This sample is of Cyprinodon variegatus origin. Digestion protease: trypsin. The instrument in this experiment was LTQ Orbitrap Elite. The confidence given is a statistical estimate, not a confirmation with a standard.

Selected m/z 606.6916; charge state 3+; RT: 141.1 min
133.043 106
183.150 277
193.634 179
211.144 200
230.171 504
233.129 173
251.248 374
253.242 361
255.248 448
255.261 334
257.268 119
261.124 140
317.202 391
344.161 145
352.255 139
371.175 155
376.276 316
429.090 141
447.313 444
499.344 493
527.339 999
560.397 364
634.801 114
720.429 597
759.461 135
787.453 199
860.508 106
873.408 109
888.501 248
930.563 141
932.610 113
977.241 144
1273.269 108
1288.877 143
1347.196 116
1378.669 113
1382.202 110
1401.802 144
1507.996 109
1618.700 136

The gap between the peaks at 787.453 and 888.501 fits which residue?
For a gap of 101.048, the match is threonine (T), with residue mass 101.048.

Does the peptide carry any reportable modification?
Yes. Reportable: a TMT 6/10/11-plex tag on the N-terminus, carbamidomethylation on C9 and a TMT 6/10/11-plex tag on K12.

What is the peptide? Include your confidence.
[TMT6plex]-SPIPYTPLC[Carbamidomethyl]LAK[TMT6plex], 99%

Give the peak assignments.
imm. C(cam)	133.043
internal PI-CO	183.150
internal PI	211.144
cleaved tag	230.171
internal PY-CO	233.129
internal PY	261.124
b1	317.202
internal PLC[Carbamidomethyl]	371.175
y1	376.276
y2	447.313
a3	499.344
b3	527.339
y3	560.397
y4	720.429
a5	759.461
b5	787.453
a6	860.508
b6	888.501
y6	930.563

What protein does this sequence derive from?
Xaa-Pro aminopeptidase 1 (A0A3Q2EIP7), residues 317 to 328; number of other genes with the same peptide: 2.